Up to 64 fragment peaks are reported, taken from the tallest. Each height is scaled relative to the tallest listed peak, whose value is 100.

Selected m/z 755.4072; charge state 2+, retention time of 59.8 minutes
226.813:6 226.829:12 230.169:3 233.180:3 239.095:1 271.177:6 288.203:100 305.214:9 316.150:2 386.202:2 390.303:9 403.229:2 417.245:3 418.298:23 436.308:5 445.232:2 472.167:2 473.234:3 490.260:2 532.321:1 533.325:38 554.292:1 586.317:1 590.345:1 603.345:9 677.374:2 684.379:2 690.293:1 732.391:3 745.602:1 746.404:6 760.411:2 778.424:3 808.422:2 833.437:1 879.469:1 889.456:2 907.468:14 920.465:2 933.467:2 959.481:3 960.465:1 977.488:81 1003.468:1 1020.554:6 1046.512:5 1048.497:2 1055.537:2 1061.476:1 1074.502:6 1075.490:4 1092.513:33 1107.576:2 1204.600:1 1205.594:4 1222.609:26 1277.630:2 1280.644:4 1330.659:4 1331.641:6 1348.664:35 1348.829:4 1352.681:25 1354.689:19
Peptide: (+304.21)-LN(+0.98)GSTEISDLR, 0.50; or (+304.21)-IN(+0.98)GSTEISDLR, 0.50
The I/L forms fit the peaks equally well.
Precursor neutral mass: 1508.800 Da
Annotated peaks, taking the likeliest candidate:
mz,ion
288.203,y2
977.488,y9
533.325,b2
1092.513,y10
1222.609,b9
418.298,b1
907.468,b6
603.345,y5
390.303,a1
305.214,tag ion
1074.502,y10-H2O
746.404,parent-H2O^2
1020.554,b7
271.177,y2-NH3
1205.594,b9-NH3
1075.490,y10-NH3
778.424,b5
732.391,y6
473.234,y4-NH3
959.481,y9-H2O
677.374,b4
490.260,y4
386.202,y3-NH3
403.229,y3
889.456,b6-H2O
1107.576,b8
316.150,internal-ISD
760.411,b5-H2O
920.465,y8
960.465,y9-NH3
879.469,a6
590.345,b3
833.437,y7
1204.600,b9-H2O
586.317,y5-NH3

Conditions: Proteolytic enzyme: trypsin. Instrument: Orbitrap Fusion Lumos.